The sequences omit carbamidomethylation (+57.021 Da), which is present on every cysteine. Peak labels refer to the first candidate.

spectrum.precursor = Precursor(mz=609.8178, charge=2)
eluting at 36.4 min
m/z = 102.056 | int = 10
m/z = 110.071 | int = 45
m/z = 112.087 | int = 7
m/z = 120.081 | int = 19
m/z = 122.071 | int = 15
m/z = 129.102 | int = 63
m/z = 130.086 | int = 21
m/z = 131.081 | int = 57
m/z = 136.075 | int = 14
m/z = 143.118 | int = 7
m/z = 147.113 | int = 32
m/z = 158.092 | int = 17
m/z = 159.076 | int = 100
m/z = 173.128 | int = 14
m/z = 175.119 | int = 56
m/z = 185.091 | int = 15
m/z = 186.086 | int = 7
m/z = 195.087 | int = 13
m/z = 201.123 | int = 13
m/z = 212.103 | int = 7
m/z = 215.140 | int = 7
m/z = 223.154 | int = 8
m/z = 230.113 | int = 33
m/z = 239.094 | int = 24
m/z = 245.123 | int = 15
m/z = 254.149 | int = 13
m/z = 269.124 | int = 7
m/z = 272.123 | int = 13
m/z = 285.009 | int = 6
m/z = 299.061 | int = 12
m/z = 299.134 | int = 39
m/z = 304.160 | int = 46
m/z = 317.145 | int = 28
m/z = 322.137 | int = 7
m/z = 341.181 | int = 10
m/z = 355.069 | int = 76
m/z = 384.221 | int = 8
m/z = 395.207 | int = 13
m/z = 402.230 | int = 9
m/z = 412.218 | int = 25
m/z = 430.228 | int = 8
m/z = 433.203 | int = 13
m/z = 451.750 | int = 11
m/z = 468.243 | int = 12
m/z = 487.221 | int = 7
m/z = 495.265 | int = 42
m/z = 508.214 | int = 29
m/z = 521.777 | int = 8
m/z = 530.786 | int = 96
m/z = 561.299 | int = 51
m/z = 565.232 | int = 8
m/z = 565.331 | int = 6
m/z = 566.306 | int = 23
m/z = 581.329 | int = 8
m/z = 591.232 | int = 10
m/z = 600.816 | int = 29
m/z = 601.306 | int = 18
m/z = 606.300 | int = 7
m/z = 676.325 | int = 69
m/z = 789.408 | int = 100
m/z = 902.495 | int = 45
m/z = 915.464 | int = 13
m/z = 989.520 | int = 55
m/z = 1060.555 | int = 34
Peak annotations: 175.119 is y(1), 304.160 is y(2), 433.203 is y(3), 561.299 is y(4), 676.325 is y(5), 789.408 is y(6), 395.207 is y(6)^2, 902.495 is y(7), 451.750 is y(7)^2, 989.520 is y(8), 495.265 is y(8)^2, 1060.555 is y(9), 530.786 is y(9)^2, 566.306 is y(10)^2, 159.076 is b(2), 230.113 is b(3), 317.145 is b(4), 430.228 is b(5), 158.092 is y(1)-17, 521.777 is y(9)-18^2, 212.103 is b(3)-18, 299.134 is b(4)-18, 412.218 is b(5)-18, 131.081 is a(2), 600.816 is p-18^2, 601.306 is p-17^2, 173.128 is internal-SL-28, 201.123 is internal-SL, 102.056 is immonium E, 112.087 is immonium R-17
Potential peptides:
  SAASLLDKEER: 0.99
Calculated monoisotopic mass: 1217.6252 Da | Matched intensity: 65% | Cleavages seen: 10 of 10 | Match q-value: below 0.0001 | Observed mass: 1217.621 Da | Order taken from the database: none

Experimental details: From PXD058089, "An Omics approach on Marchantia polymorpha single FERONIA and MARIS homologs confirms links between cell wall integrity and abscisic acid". Species of origin: Marchantia polymorpha. Sample conditions: run type: fraction series; material: thallus with rhizoids; pooled conditions: Tak-1, Tak-2, Mpfer-1, Mpmri-1; extract: strong cation exchange fractionation; fraction: SCX fraction 8. The proteins were cleaved with trypsin. Note that the data were acquired on Q Exactive Plus with HCD fragmentation.